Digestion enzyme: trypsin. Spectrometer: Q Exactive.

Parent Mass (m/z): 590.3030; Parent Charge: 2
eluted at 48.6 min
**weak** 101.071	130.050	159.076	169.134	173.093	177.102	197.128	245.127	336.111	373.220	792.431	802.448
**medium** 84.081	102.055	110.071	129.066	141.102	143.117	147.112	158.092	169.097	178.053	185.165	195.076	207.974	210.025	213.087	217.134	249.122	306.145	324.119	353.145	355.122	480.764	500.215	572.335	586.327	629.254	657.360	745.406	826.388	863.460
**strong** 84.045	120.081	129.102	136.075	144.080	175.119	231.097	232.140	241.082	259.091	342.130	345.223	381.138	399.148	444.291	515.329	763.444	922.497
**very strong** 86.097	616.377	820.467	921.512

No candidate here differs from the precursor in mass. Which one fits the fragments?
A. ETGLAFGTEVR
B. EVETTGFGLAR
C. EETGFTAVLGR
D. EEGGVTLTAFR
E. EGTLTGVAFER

Answer: C, EETGFTAVLGR. In terms of matched b and y ions, the counts are 2 for A, 1 for B, 10 for C, 3 for D and 1 for E.

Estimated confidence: 99%
Fragment assignments: 175.119 [y1] | 232.140 [y2] | 345.223 [y3] | 444.291 [y4] | 515.329 [y5] | 616.377 [y6] | 763.444 [y7] | 820.467 [y8] | 921.512 [y9] | 259.091 [b2] | 158.092 [y1-NH3] | 373.220 [y7-H2O++] | 802.448 [y8-H2O] | 241.082 [b2-H2O] | 342.130 [b3-H2O] | 399.148 [b4-H2O] | 102.055 [a1] | 231.097 [a2] | 159.076 [int(TG)] | 173.093 [int(TA)] | 249.122 [int(FT)] | 306.145 [int(TGF)] | 84.045 [imm E-H2O] | 86.097 [imm L/I] | 120.081 [imm F]